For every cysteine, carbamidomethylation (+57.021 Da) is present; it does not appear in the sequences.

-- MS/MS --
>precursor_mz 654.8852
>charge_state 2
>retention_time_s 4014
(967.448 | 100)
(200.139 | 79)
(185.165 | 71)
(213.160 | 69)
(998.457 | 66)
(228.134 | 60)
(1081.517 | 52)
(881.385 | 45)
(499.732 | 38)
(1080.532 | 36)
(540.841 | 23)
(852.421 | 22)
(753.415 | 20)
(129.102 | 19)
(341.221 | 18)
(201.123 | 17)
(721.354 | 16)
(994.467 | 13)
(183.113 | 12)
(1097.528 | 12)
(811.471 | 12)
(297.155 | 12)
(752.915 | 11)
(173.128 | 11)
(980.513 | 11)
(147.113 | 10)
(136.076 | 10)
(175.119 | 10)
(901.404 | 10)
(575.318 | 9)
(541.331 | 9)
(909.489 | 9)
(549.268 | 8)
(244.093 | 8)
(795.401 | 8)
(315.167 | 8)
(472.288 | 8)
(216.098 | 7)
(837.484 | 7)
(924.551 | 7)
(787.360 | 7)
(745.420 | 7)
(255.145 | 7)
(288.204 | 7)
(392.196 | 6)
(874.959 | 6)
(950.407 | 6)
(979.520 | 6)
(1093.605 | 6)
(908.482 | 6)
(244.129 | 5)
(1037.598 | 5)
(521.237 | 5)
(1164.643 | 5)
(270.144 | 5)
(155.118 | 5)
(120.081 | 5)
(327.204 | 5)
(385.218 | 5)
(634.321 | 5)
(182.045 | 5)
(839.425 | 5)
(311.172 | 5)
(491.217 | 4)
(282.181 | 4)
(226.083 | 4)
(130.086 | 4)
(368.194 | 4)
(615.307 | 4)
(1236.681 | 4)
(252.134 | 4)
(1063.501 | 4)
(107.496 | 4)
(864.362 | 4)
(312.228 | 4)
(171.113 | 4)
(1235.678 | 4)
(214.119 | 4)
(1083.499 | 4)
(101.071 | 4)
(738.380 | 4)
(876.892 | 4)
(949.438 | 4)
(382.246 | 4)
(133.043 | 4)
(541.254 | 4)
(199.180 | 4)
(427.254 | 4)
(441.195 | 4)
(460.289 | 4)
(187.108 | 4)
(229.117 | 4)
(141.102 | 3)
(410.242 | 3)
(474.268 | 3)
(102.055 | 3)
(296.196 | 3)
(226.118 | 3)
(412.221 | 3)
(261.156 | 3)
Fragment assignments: 175.119 -> y1 +R; 472.288 -> y4 +LSP; 811.471 -> y7 +PIE; 924.551 -> y8 +L; 229.117 -> b2 +ID; 385.218 -> b3 +R; 837.484 -> b7; 1037.598 -> b9 +LS; 255.145 -> y2-17; 368.194 -> b3-17; 410.242 -> b7-18(2+); 201.123 -> a2; 102.055 -> Imm-E
Best match: IDRLPIELSPR (high)
Formula: C58H101N17O17
Precursor error: -0.2 ppm
Matched intensity: 7%
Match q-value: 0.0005
Neutral mass: 1307.756 Da
Further peaks fit a co-eluting peptide: IVNEPTAAALAYGIDKANK (3+), giving 147.113 -> y1; 213.160 -> b2; 261.156 -> y2; 327.204 -> b3; 460.289 -> y4; 575.318 -> y5; 745.420 -> y7; 908.482 -> y8; 979.520 -> y9

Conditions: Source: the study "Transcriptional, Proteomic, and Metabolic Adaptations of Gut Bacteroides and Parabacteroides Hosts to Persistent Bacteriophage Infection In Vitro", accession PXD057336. Protease: trypsin. Fragmentation: HCD; instrument: Orbitrap Exploris 480.